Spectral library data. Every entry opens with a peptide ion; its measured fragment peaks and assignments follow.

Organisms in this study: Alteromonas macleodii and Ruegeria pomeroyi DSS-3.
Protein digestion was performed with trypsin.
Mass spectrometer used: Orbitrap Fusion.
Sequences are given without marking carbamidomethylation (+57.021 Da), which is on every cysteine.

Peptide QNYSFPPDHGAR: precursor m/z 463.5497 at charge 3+
158.092 66 [y(1)-NH3] / 159.076 24 / 159.112 41 / 162.091 37 / 167.081 44 / 171.112 25 / 173.128 64 / 175.119 266 [y(1)] / 181.061 106 / 183.113 73
183.149 81 / 185.165 40 / 187.145 38 / 195.088 65 [HG internal] / 197.103 58 / 198.088 85 / 201.123 200 / 207.113 396 [SF-CO internal] / 209.056 74 / 211.144 41
213.086 24 [PD internal] / 216.609 80 / 217.133 84 / 220.622 104 [y(4)++] / 223.107 53 [YS-CO internal] / 225.098 155 [b(2)-H2O] / 226.082 122 [b(2)-NH3] / 226.118 22 / 229.118 49 / 230.606 46
233.092 82 [YS-H2O internal] / 235.107 69 [SF internal] / 240.134 23 / 243.108 65 [b(2)] / 250.119 22 / 251.102 42 [YS internal] / 254.150 111 / 255.145 44 / 258.144 42 / 303.177 151 [y(3)]
310.140 78 [PPD internal] / 314.135 40 / 317.657 48 [y(6)-H2O++] / 323.251 23 / 323.638 47 / 326.661 396 [y(6)++] / 335.098 40 / 340.259 25 / 341.262 109 / 344.124 111
359.027 44 / 361.151 56 / 364.214 60 / 366.183 83 [y(7)-H2O++] / 375.188 999 [y(7)++] / 381.150 49 [DHGA internal] / 386.206 82 / 388.161 60 [b(3)-H2O] / 389.147 44 [b(3)-NH3] / 400.190 77
416.260 50 / 431.160 74 / 440.237 696 [y(4)] / 441.140 52 / 449.226 22 / 457.184 86 / 457.251 130 / 458.162 75 / 459.153 47 / 475.195 105 [b(4)-H2O]
476.183 56 / 476.765 41 / 499.260 132 / 529.346 21 / 530.177 24 / 534.112 22 / 555.262 129 [y(5)] / 556.325 263 / 557.321 24 / 578.803 120
594.270 50 / 600.310 258 / 604.251 104 / 622.260 106 [b(5)-H2O] / 626.396 107 / 634.310 24 [y(6)-H2O] / 635.294 45 [y(6)-NH3] / 652.315 697 [y(6)] / 652.424 24 / 655.390 133
659.220 22 / 681.336 22 / 699.377 186 / 742.387 53 / 749.369 288 [y(7)] / 758.281 40 / 780.400 22 / 814.388 42 / 896.437 22 [y(8)] / 983.469 39 [y(9)]
Confidence: 0.99

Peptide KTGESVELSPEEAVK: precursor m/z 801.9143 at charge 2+
155.080 72 / 159.076 102 [TG internal] / 165.655 54 / 175.118 258 / 185.091 58 [SP internal] / 185.127 82 / 187.070 81 [GE internal] / 187.107 70 [SV internal] / 199.107 97 [PE-CO internal] / 201.085 78 [EA internal]
212.138 69 [b(2)-H2O] / 217.080 67 [ES internal] / 223.073 113 / 227.101 338 [PE internal] / 230.148 254 [b(2)] / 246.179 422 [y(2)] / 256.090 63 / 273.117 92 / 317.215 326 [y(3)] / 327.163 77
356.145 659 [PEE internal] / 357.143 113 / 399.187 78 [b(4)-NH3] / 416.212 233 [b(4)] / 416.282 93 / 427.179 372 [PEEA internal] / 443.173 116 [SPEE internal] / 446.257 308 [y(4)] / 456.206 120 / 503.245 100 [b(5)]
511.282 85 / 514.210 144 / 548.275 147 / 556.307 112 / 574.312 111 [a(6)] / 602.308 285 [b(6)] / 661.358 113 / 672.355 999 [y(6)] / 679.316 93 [b(13)++] / 731.351 261 [b(7)]
732.385 92 / 759.384 827 [y(7)] / 792.902 132 [p-H2O++] / 793.396 318 [p-NH3++] / 793.898 350 [p-NH3++ M+1] / 844.431 317 [b(8)] / 845.450 137 / 855.409 113 / 872.464 354 [y(8)] / 913.454 143 [b(9)-H2O]
931.474 515 [b(9)] / 932.462 338 / 960.505 99 / 1001.511 505 [y(9)] / 1088.546 298 / 1100.576 138 [y(10)] / 1157.538 272 [b(11)] / 1159.563 102 / 1187.584 261 [y(11)] / 1188.592 348 [y(11) M+1]
1287.602 121 / 1316.655 110 [y(12)] / 1357.634 459 [b(13)] / 1373.687 436 [y(13)] / 1374.669 396 / 1456.711 106 [b(14)] / 1457.683 127 [y(14)-NH3] / 1474.719 465 [y(14)] / 1475.703 430
Confidence: 0.99

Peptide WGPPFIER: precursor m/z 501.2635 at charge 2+
155.081 109 [GP internal] / 157.097 30 / 157.133 109 / 158.092 91 [y(1)-NH3] / 159.078 41 / 159.091 711 [imm W] / 166.061 29 / 169.096 30 / 169.133 41 / 170.046 27
170.060 561 / 171.076 26 / 171.090 38 / 171.113 25 / 173.092 28 / 173.128 38 / 175.119 517 [y(1)] / 177.111 34 / 181.096 74 / 183.149 32
185.128 78 / 185.164 26 / 187.071 29 / 187.086 25 / 187.107 32 / 187.144 33 / 189.068 31 / 193.096 104 / 197.128 39 / 199.086 116
199.180 45 / 200.139 43 / 201.087 26 / 201.123 89 / 203.120 29 / 205.117 103 / 209.092 80 / 211.144 25 / 213.159 27 / 215.138 90 [IE-CO internal]
217.134 79 [PF-CO internal] / 223.155 34 / 227.081 409 / 227.101 32 / 234.123 28 / 237.123 288 / 243.135 31 [IE internal] / 244.109 143 [b(2)] / 245.129 41 [PF internal] / 246.181 39
249.673 27 / 251.150 95 / 260.196 34 / 265.117 124 / 278.152 77 / 288.137 39 / 293.112 80 / 300.155 40 / 304.130 29 / 304.162 40 [y(2)]
316.111 33 / 328.185 30 / 329.190 32 / 331.186 399 [y(5)++] / 341.159 76 [b(3)] / 379.712 848 [y(6)++] / 379.761 32 / 394.160 143 / 399.217 24 [y(7)-H2O++] / 400.222 26 [y(3)-NH3]
407.200 33 / 417.244 119 [y(3)] / 432.174 39 / 488.284 24 / 492.752 73 [p-NH3++] / 493.241 31 / 498.338 194 / 508.245 34 / 509.242 25 / 546.257 31
555.361 39 / 564.316 199 [y(4)] / 572.324 28 / 579.341 64 / 584.305 25 [PPFIE internal] / 585.331 37 / 588.379 42 / 644.340 38 [y(5)-NH3] / 645.329 43 / 646.331 78
661.366 999 [y(5)] / 663.350 28 / 664.333 32 / 689.225 28 / 741.394 31 [y(6)-NH3] / 758.417 504 [y(6)] / 797.417 30 / 799.418 29 / 815.440 819 [y(7)] / 870.439 32
Confidence: 0.99

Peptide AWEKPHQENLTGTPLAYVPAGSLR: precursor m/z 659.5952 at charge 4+
158.093 12 [y(1)-NH3] / 159.091 17 [imm W] / 169.097 32 [PA internal] / 175.119 84 [y(1)] / 183.149 74 [PL-CO internal] / 187.086 34 / 187.107 116 / 207.111 18 [AY-CO internal] / 211.144 76 [PL internal] / 215.102 118
226.118 17 [PAG internal] / 230.129 45 [a(2)] / 235.107 14 [AY internal] / 235.117 11 [PH internal] / 235.139 21 / 240.134 29 / 258.123 100 [b(2)] / 271.176 12 [y(2)-NH3] / 282.181 87 [PLA internal] / 295.139 15
300.676 194 [y(6)++] / 313.150 25 [PAGS internal] / 314.172 29 / 347.166 17 / 387.165 32 [b(3)] / 408.225 14 / 415.229 13 [y(4)-NH3] / 417.249 13 / 418.205 15 / 426.236 11 [PAGSL internal]
429.197 46 / 432.256 82 [y(4)] / 445.242 13 [PLAY internal] / 482.907 17 / 483.242 19 / 492.238 20 / 492.574 22 / 503.294 111 [y(5)] / 515.259 15 [b(4)] / 524.593 11
524.925 13 / 528.264 18 / 540.316 11 / 546.262 25 / 560.761 21 [b(9)++] / 582.337 27 [y(6)-H2O] / 583.321 55 [y(6)-NH3] / 600.345 999 [y(6)] / 603.807 10 / 617.302 32 [b(10)++]
667.827 24 [b(11)++] / 675.303 50 / 687.832 14 / 696.336 36 [b(12)++] / 699.414 58 [y(7)] / 719.344 15 [PHQENL internal] / 723.370 11 / 723.857 10 / 724.352 17 / 724.852 30
729.347 15 / 732.863 17 / 733.366 19 / 737.855 141 [b(13)-H2O++] / 746.860 141 [b(13)++] / 759.387 12 / 773.378 17 / 786.380 15 [b(14)-H2O++] / 788.388 62 / 789.391 66
795.389 14 [b(14)++] / 795.889 18 [b(14)++ M+1] / 837.930 17 / 842.926 15 [b(15)-H2O++] / 843.422 27 [b(15)-NH3++] / 851.930 51 [b(15)++] / 862.476 74 [y(8)] / 873.453 12 / 877.423 11 [b(7)] / 878.440 37 [b(16)-H2O++]
887.450 95 [b(16)++] / 933.514 51 [y(9)] / 960.462 23 [b(17)-NH3++] / 968.981 13 [b(17)++] / 969.486 18 [b(17)++ M+1] / 978.463 17 / 1002.484 45 / 1003.486 68 / 1006.483 10 / 1101.549 18
1102.554 29 [b(20)++] / 1106.554 17 / 1218.592 10 / 1233.598 17 [b(10)] / 1235.593 17 / 1316.657 11 / 1334.648 12 [b(11)] / 1474.706 19 [b(13)-H2O] / 1475.709 19 [b(13)-H2O M+1] / 1492.715 40 [b(13)]
Confidence: 0.99

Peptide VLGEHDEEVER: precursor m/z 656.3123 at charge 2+
175.119 509 [y(1)] / 185.165 719 [a(2)] / 213.159 166 [b(2)] / 216.133 192 / 239.106 756 / 304.163 162 [y(2)] / 418.148 283 / 457.205 636 [y(7)++] / 550.235 781 [y(9)++] / 558.289 193
606.780 999 [y(10)++] / 621.303 188 / 624.302 748 / 639.312 868 / 776.339 967 [y(6)] / 913.409 283 [y(7)] / 1099.472 624 [y(9)]
Confidence: 0.99